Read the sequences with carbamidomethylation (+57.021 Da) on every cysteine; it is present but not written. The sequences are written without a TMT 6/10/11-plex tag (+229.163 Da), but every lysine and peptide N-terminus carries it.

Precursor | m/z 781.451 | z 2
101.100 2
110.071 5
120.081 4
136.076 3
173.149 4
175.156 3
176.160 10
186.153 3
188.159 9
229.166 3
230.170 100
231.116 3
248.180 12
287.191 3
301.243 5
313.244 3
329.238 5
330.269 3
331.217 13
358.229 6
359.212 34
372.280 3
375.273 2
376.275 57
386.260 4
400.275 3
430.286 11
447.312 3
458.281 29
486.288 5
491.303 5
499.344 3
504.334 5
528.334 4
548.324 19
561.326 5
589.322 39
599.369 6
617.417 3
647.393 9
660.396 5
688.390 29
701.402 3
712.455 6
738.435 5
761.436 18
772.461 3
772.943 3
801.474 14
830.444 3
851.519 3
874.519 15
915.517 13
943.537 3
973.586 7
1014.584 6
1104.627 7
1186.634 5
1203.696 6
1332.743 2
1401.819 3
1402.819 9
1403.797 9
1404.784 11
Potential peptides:
1) EVMVINVGDK (very strong)
Matched intensity: 71%
Neutral mass: 1560.887 Da
Residues the ladder does not order: none
Peak identities:
101.100 2 unknown
110.071 5 unknown
120.081 4 unknown
136.076 3 unknown
173.149 4 unknown
175.156 3 unknown
176.160 10 unknown
186.153 3 unknown
188.159 9 unknown
229.166 3 unknown
230.170 100 tag ion
231.116 3 VM internal
248.180 12 unknown
287.191 3 unknown
301.243 5 unknown
313.244 3 unknown
329.238 5 unknown
330.269 3 unknown
331.217 13 a1
358.229 6 unknown
359.212 34 b1
372.280 3 unknown
375.273 2 unknown
376.275 57 y1
386.260 4 unknown
400.275 3 unknown
430.286 11 a2
447.312 3 unknown
458.281 29 b2
486.288 5 unknown
491.303 5 y2
499.344 3 unknown
504.334 5 unknown
528.334 4 unknown
548.324 19 y3
561.326 5 a3
589.322 39 b3
599.369 6 unknown
617.417 3 unknown
647.393 9 y4
660.396 5 a4
688.390 29 b4
701.402 3 unknown
712.455 6 unknown
738.435 5 unknown
761.436 18 y5
772.461 3 unknown
772.943 3 precursor-NH3^2
801.474 14 b5
830.444 3 unknown
851.519 3 unknown
874.519 15 y6
915.517 13 b6
943.537 3 unknown
973.586 7 y7
1014.584 6 b7
1104.627 7 y8
1186.634 5 b9
1203.696 6 y9
1332.743 2 unknown
1401.819 3 unknown
1402.819 9 unknown
1403.797 9 unknown
1404.784 11 unknown

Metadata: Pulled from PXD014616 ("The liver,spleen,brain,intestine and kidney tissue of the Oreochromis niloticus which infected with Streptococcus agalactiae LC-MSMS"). Organism of origin: Oreochromis niloticus niloticus. Sample details: fraction: 10. The proteins underwent trypsin digestion. Note that the data were acquired on Q Exactive with HCD fragmentation.